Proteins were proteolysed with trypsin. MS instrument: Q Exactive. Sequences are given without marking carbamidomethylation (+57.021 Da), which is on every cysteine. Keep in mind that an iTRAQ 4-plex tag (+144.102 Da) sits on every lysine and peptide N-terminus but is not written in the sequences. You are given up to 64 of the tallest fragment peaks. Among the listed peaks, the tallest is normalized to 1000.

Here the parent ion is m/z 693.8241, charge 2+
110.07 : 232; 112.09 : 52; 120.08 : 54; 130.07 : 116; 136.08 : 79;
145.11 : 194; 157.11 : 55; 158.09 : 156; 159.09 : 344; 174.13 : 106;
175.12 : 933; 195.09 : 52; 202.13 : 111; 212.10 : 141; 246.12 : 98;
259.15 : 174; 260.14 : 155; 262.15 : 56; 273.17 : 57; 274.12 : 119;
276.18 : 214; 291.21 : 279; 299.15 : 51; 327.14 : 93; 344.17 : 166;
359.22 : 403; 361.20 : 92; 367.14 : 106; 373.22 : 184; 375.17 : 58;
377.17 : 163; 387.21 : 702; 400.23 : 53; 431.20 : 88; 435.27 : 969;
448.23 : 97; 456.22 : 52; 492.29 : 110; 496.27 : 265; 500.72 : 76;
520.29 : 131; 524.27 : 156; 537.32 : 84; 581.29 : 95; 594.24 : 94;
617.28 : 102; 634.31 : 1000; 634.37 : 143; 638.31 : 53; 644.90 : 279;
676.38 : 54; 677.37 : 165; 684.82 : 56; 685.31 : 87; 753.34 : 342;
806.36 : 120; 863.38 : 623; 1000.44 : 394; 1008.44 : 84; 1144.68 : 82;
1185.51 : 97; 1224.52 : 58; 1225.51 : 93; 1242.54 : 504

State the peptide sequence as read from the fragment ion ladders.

Precursor record: m/z 693.8241 | charge 2+ | neutral mass 1385.634 Da.

Here is the y series, read from the C-terminus and starting from water plus a proton (19.018):
y1 175.12: +156.10 = R
y2 361.20: +186.08 = W
y3 448.23: +87.03 = S
y4 634.31: +186.08 = W
y6 806.36: +172.05 = possibly D + G
y7 863.38: +57.02 = G
y8 1000.44: +137.06 = H
y10 1185.51: +185.07 = possibly A + N, or G + Q
Delta (MH+ - last y): 201.13 = G with the terminal +144.10

b series | from N-terminus | start H+ (1.007):
b1 202.13: +201.12 = G with the terminal +144.10
b2 259.15: +57.02 = G
b3 387.21: +128.06 = Q
b4 524.27: +137.06 = H
b5 581.29: +57.02 = G
b6 638.31: +57.02 = G
b7 753.34: +115.03 = D

GGQHGGDWSWR is the matched peptide, and its calculated mass is 1385.635 Da.

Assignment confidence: 99%
What each peak is:
immonium H 110.07
immonium R-NH3 112.09
cleaved tag 145.11
y1-H2O 157.11
y1-NH3 158.09
immonium W 159.09
a1 174.13
y1 175.12
internal HG 195.09
b1 202.13
internal WS-CO 246.12
b2 259.15
internal WS 274.12
y2-NH3 344.17
a3 359.22
y2 361.20
internal HGGD 367.14
b7²⁺ 377.17
b3 387.21
y3-NH3 431.20
y3 448.23
a4 496.27
y8²⁺ 500.72
b4 524.27
b5 581.29
y4-NH3 617.28
y4 634.31
b6 638.31
precursor-H2O²⁺ 684.82
precursor-NH3²⁺ 685.31
b7 753.34
y6 806.36
y7 863.38
y8 1000.44
b9-H2O 1008.44
y10 1185.51